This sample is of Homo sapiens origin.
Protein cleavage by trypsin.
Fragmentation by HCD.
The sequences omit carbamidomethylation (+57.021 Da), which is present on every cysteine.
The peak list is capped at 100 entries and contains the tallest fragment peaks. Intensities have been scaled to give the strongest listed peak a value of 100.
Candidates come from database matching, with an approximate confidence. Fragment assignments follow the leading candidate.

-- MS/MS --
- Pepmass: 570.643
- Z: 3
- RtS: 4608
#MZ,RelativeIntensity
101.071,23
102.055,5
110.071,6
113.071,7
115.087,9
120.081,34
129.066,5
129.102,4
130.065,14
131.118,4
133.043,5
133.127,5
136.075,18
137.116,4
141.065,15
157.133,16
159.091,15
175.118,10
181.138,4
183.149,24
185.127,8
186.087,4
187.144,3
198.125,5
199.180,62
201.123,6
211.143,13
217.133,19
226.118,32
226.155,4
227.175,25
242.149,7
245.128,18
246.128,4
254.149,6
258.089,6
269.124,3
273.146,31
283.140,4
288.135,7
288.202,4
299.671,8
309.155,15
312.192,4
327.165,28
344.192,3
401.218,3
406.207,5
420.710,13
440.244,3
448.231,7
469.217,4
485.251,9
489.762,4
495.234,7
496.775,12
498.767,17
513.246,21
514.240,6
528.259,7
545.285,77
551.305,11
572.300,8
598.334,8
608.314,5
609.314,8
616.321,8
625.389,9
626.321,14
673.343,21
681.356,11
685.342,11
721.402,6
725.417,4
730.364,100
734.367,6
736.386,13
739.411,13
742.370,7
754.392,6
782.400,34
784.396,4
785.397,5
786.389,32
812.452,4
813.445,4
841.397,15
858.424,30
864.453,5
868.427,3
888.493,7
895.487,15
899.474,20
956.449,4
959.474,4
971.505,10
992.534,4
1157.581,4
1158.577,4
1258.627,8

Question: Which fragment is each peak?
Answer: 175.118 is y1 | 288.202 is y2 | 448.231 is y3 | 545.285 is y4 | 273.146 is y4²⁺ | 616.321 is y5 | 673.343 is y6 | 730.364 is y7 | 858.424 is y8 | 971.505 is y9 | 1157.581 is y10 | 1258.627 is y11 | 742.370 is y13²⁺ | 227.175 is b2 | 739.411 is b6 | 528.259 is y4-NH3 | 841.397 is y8-NH3 | 685.342 is y12-NH3²⁺ | 721.402 is b6-H2O | 199.180 is a2 | 186.087 is int(GGA) | 226.118 is int(GAP) | 283.140 is int(GGAP) | 309.155 is int(PQT-H2O) | 327.165 is int(PQT) | 401.218 is int(TWL) | 485.251 is int(WLQG) | 513.246 is int(PQTW) | 101.071 is imm Q | 133.043 is imm C(cam) | 159.091 is imm W | 1158.577 is y10+i

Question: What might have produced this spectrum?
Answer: LLPQTWLQGGAPCLR, near certain, 99%

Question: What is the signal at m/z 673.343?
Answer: The signal at m/z 673.343 is annotated y6: the last 6 residues (GAPCLR), charge 1+.

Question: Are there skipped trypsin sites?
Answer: No.